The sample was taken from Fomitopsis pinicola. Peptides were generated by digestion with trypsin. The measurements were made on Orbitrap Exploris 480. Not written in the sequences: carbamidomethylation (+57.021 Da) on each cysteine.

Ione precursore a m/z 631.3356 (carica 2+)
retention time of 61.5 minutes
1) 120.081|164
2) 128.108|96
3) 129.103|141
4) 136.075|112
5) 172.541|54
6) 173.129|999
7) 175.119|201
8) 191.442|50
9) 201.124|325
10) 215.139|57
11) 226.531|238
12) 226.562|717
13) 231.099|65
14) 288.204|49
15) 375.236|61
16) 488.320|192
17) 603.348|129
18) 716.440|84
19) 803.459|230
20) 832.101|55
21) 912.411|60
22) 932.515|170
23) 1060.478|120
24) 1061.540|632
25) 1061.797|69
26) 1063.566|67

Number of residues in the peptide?
The peptide is 11 residues long.

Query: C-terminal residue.
Residue: arginine (R).

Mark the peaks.
175.119 = y1 +R, 288.204 = y2 +L, 375.236 = y3 +S, 488.320 = y4 +L, 603.348 = y5 +D, 716.440 = y6 +L, 803.459 = y7 +S, 932.515 = y8 +E, 1061.540 = y9 +E, 201.124 = b2 +TV, 173.129 = a2

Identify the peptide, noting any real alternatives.
TVEESLDLSLR
Confidence: very strong

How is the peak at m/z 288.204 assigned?
m/z 288.204 represents y2, namely the last 2 residues (LR), charge 1+.

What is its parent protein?
NADP-dependent oxidoreductase domain-containing protein (FOMPIDRAFT_155282, S8FQX2, Fomitopsis schrenkii), residues 90 to 100.

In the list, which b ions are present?
b2.

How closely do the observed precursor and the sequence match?
theoretical_mz=631.3353; error=+0.4 ppm.